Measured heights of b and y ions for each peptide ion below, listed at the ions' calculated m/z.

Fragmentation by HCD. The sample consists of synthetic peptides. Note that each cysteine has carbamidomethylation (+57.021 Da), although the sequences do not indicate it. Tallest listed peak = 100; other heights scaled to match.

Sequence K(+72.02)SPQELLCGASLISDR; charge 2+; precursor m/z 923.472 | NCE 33
175.119 51 (y1)
288.155 25 (b2)
290.146 8 (y2)
377.178 49 (y3)
385.208 7 (b3)
490.262 20 (y4)
513.267 6 (b4)
602.821 1 (y11++)
603.346 14 (y5)
642.309 12 (b5)
690.378 36 (y6)
755.393 9 (b6)
761.415 21 (y7)
818.437 100 (y8)
868.477 5 (b7)
1085.530 2 (b9)
1556.799 1 (b14)

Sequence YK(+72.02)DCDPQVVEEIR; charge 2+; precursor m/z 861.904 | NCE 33
175.119 14 (y1)
288.203 14 (y2)
364.187 19 (b2)
417.246 6 (y3)
479.214 11 (b3)
546.288 10 (y4)
645.357 17 (y5)
744.425 8 (y6)
969.536 100 (y8)
1084.563 12 (y9)

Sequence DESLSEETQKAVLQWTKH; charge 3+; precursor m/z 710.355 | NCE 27
156.077 39 (y1)
245.077 52 (b2)
284.172 2 (y2)
332.109 30 (b3)
385.219 2 (y3)
406.724 5 (y6++)
445.193 5 (b4)
532.225 2 (b5)
571.299 9 (y4)
609.778 5 (b11++)
659.312 2 (b12++)
670.378 11 (y11++)
699.357 9 (y5)
734.899 11 (y12++)
799.420 23 (y13++)
812.441 11 (y6)
842.936 100 (y14++)
899.478 34 (y15++)
911.510 2 (y7)
942.994 77 (y16++)
982.547 2 (y8)

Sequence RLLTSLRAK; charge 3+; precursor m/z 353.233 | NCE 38
147.113 5 (y1)
218.150 8 (y2)
244.171 1 (y4++)
270.192 100 (b2)
287.687 2 (y5++)
374.251 14 (y3)
383.277 40 (b3)
420.774 3 (b7++)
484.324 5 (b4)
487.335 20 (y4)
571.356 6 (b5)
574.367 43 (y5)
675.415 14 (y6)
684.440 3 (b6)

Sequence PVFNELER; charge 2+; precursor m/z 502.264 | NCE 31
175.119 7 (y1)
197.128 23 (b2)
304.162 3 (y2)
344.197 3 (b3)
417.246 5 (y3)
546.288 5 (y4)
587.282 2 (b5)
660.331 20 (y5)
807.400 100 (y6)
906.468 32 (y7)

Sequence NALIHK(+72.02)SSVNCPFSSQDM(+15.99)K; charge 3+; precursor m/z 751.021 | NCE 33
147.113 8 (y1)
186.087 19 (b2)
294.148 22 (y2)
299.171 27 (b3)
375.219 5 (b6++)
409.175 13 (y3)
412.255 7 (b4)
418.735 3 (b7++)
478.213 24 (y8++)
511.785 3 (b9++)
537.234 6 (y4)
549.314 16 (b5)
568.807 4 (b10++)
624.266 24 (y5)
711.298 47 (y6)
749.430 29 (b6)
836.462 20 (b7)
858.366 27 (y7)
921.944 2 (b16++)
923.495 22 (b8)
955.419 100 (y8)
1022.563 19 (b9)
1136.606 28 (b10)

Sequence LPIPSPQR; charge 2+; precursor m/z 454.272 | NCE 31
175.119 2 (y1)
211.144 33 (b2)
292.661 11 (y5++)
324.228 3 (b3)
397.730 1 (y7++)
400.230 5 (y3)
487.262 3 (y4)
584.315 100 (y5)
697.399 13 (y6)
794.452 7 (y7)

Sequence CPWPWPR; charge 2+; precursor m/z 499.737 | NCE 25
175.119 3 (y1)
258.091 9 (b2)
272.172 16 (y2)
278.156 9 (y4++)
371.195 28 (y5++)
419.722 19 (y6++)
444.170 44 (b3)
458.251 8 (y3)
541.223 1 (b4)
555.304 100 (y4)
727.302 2 (b5)
741.383 32 (y5)
838.436 6 (y6)

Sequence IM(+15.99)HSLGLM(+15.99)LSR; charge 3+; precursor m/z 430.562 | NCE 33
175.119 97 (y1)
188.121 2 (y3++)
261.127 7 (b2)
261.639 3 (y4++)
262.151 56 (y2)
318.181 3 (y5++)
328.165 3 (b6++)
375.235 100 (y3)
398.186 16 (b3)
485.218 19 (b4)
522.270 64 (y4)
598.302 4 (b5)
635.354 3 (y5)
655.323 52 (b6)
692.376 11 (y6)
768.407 17 (b7)
805.460 5 (y7)
892.492 6 (y8)

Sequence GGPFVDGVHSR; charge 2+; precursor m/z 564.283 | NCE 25
175.119 4 (y1)
212.103 16 (b3)
262.151 12 (y2)
359.171 20 (b4)
385.201 2 (y7++)
399.210 18 (y3)
458.240 28 (b5)
458.735 2 (y8++)
507.262 100 (y9++)
535.773 9 (y10++)
555.300 58 (y5)
573.267 9 (b6)
670.327 98 (y6)
729.357 4 (b8)
769.395 47 (y7)
866.416 7 (b9)
916.464 18 (y8)
953.448 2 (b10)
1013.516 2 (y9)

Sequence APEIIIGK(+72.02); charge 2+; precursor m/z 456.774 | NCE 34
169.097 9 (b2)
276.155 83 (y2)
389.239 91 (y3)
502.324 100 (y4)
615.408 43 (y5)
744.450 19 (y6)

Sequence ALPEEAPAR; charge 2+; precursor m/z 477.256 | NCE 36
175.119 17 (y1)
185.128 7 (b2)
343.209 27 (y3)
385.196 45 (y7++)
414.246 52 (y4)
543.289 97 (y5)
672.331 100 (y6)
769.384 59 (y7)